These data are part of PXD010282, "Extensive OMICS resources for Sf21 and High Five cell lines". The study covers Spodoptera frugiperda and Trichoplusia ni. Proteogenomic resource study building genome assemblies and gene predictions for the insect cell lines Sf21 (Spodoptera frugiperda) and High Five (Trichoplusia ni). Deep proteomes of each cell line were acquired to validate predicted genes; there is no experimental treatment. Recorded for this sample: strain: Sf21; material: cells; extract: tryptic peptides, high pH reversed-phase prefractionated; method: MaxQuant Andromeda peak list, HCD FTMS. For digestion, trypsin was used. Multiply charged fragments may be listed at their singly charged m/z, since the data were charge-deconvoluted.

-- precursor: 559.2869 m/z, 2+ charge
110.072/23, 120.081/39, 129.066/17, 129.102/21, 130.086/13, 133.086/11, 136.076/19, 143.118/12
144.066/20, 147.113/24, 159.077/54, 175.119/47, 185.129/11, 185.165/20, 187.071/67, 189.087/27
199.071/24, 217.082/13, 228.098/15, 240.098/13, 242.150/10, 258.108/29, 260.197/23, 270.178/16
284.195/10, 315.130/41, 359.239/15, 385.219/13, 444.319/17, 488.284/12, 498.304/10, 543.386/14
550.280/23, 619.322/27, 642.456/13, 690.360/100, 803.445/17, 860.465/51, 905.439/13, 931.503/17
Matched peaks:
| m/z | ion |
|---|---|
| 175.119 | y(1) |
| 359.239 | y(3) |
| 488.284 | y(4) |
| 619.322 | y(5) |
| 690.360 | y(6) |
| 803.445 | y(7) |
| 860.465 | y(8) |
| 931.503 | y(9) |
| 187.071 | b(2) |
| 258.108 | b(3) |
| 315.130 | b(4) |
| 240.098 | b(3)-18 |
| 159.077 | a(2) |
| 550.280 | precursor-18^2+ |
| 129.066 | AG internal |
| 185.129 | IA internal |
| 242.150 | AGI internal |
Best candidate: DAAGIAMEAIR (99%)
Elemental formula: C46H80N14O16S
Theoretical neutral mass: 1116.5597 Da
Cleavages seen: 8 of 10
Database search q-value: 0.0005
Order taken from the database: D1-A2, A9-I10